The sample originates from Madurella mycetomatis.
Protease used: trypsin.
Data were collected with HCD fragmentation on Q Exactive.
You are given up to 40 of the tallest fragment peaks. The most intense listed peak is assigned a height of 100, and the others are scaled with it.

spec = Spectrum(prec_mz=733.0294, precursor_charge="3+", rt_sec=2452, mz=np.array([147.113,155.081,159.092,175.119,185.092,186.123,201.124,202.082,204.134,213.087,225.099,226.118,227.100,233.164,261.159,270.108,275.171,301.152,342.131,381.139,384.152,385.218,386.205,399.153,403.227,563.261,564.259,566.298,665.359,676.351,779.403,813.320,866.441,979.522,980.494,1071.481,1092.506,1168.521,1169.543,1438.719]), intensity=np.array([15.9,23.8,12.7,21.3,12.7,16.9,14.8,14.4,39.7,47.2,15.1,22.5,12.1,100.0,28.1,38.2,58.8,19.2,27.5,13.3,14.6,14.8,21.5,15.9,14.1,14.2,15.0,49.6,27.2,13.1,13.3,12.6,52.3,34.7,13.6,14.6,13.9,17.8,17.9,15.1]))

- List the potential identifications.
  LFGPDETESNKLSNVYQAGK
Conf.: 99%

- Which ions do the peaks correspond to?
  147.113 y1 | 204.134 y2 | 275.171 y3 | 403.227 y4 | 566.298 y5 | 665.359 y6 | 779.403 y7 | 866.441 y8 | 979.522 y9 | 261.159 b2 | 186.123 y2-H2O | 385.218 y4-H2O | 386.205 y4-NH3 | 233.164 a2 | 155.081 int GP | 185.092 int PD-CO | 201.124 int LS | 202.082 int SN | 213.087 int PD | 270.108 int GPD | 301.152 int SNV | 342.131 int PDE | 399.153 int GPDE

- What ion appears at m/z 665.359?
  m/z 665.359 = y6; the last 6 residues (VYQAGK), charge 1+.

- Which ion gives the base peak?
  m/z 233.164 is a2: the first 2 residues (LF), charge 1+, minus CO.

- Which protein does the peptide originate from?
  Phosphoketolase (MMYC01_203840, A0A175WAV5), residues 433 to 452.